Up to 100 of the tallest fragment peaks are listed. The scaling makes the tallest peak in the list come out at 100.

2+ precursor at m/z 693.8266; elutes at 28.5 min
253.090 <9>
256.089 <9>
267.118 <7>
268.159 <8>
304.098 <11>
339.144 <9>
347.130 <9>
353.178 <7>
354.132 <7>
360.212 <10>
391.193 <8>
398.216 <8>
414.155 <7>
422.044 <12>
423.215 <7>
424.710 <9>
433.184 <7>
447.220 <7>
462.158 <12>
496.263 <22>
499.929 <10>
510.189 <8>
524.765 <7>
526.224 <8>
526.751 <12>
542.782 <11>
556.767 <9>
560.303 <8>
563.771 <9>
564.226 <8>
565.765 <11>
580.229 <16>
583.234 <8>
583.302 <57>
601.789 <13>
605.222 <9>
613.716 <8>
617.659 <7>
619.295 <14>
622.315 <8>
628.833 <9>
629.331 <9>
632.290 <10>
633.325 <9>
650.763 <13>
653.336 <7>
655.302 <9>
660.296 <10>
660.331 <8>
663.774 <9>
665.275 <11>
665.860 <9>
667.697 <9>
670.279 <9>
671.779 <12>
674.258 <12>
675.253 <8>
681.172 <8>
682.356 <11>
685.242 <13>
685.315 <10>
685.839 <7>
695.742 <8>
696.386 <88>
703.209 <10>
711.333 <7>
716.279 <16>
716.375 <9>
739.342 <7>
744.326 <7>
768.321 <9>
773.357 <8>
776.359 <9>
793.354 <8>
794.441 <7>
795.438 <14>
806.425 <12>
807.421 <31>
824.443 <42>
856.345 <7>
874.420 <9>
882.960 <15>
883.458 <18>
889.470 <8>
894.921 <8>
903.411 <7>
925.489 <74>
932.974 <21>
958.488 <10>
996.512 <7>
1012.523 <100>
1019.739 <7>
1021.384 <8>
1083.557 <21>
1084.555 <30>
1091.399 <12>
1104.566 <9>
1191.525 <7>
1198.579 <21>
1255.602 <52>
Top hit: MGDASTQLSSYVK
Assignment confidence: 99%
Mods: none
Elemental formula: C58H95N15O22S
Precursor error: -8.0 ppm
Intensity explained: 39%
Cleavages seen: 8 of 12
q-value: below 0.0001
Measured neutral mass: 1385.639 Da
Matched peaks: {"y9": 1012.523, "y6": 696.386, "y8": 925.489, "y5": 583.302, "y12": 1255.602, "y7": 824.443, "y7-NH3": 807.421, "y10": 1083.557, "y11": 1198.579, "y12-H2O++": 619.295, "b5": 462.158, "y7-H2O": 806.425, "parent-NH3++": 685.315}

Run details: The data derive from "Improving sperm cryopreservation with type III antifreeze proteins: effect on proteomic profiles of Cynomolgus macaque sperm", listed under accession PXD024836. Sample conditions: organism: Macaca fascicularis; material: sperm. Proteolysis was carried out with trypsin. Acquisition was done on timsTOF Pro.